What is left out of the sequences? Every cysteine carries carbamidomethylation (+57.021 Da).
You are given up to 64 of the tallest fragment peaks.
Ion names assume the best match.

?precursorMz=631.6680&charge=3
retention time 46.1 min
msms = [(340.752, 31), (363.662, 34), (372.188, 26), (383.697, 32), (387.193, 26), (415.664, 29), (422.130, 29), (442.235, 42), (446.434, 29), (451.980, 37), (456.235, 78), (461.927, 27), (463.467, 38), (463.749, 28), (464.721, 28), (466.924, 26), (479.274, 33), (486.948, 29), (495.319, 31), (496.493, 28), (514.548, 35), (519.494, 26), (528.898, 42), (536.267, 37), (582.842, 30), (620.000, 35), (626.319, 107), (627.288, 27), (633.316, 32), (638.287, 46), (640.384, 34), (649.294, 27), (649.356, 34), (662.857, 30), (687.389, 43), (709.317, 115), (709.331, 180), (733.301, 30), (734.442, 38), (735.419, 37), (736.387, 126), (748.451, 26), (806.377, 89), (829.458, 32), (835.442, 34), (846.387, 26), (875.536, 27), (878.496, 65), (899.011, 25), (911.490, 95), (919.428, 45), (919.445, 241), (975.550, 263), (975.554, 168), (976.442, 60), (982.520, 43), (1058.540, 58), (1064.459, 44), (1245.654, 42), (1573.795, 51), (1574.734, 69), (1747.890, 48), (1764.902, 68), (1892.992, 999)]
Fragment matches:
m/z 536.267: y6
m/z 649.356: y7 +L
m/z 736.387: y8 +S
m/z 835.442: y9 +V
m/z 982.520: y10 +F
m/z 1764.902: y16
m/z 911.490: b7
m/z 456.235: b7++
m/z 1058.540: b8 +F
m/z 1747.890: y16-NH3
m/z 383.697: b6-NH3++
m/z 1892.992: prec
Best match: KQELFHQFVSLSTSGGK
Conf.: 90%
Modifications: none
Molecular formula: C85H133N23O26
Calculated monoisotopic mass: 1891.9792 Da
Matched intensity: 38%
Bond coverage: 6 of 16
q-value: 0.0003
Protein match: HEAT repeat-containing protein 1 (HEATR1, Q9H583)
Protein positions: 456-472
Observed mass: 1891.982 Da
Order taken from the database: Q2-Q7, S12-K17

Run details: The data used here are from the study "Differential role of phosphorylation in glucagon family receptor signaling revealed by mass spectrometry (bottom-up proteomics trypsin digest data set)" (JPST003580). The sample derives from Homo sapiens. The study asks which C-terminal tail residues of glucagon-family class B1 GPCRs (GCGR, GIPR, GLP-1R) become phosphorylated after agonist stimulation. In this bottom-up dataset, HEK293-derived cells transiently expressing FLAG-tagged GCGR or GIPR were stimulated for 10 min with 1 µM native peptide agonist or DMSO vehicle. In a further GCGR experiment, cells were treated with a biotinylated agonist or antagonist and the receptor was enriched on streptavidin. Receptors were immunoprecipitated or enriched and digested with trypsin for phosphopeptide quantification. Sample details: strain: FreeStyle 293-F; material: cells; treatment: biotinylated GCGR agonist; dose: 1 µM; time: 10 min. Proteins were cut into peptides with trypsin.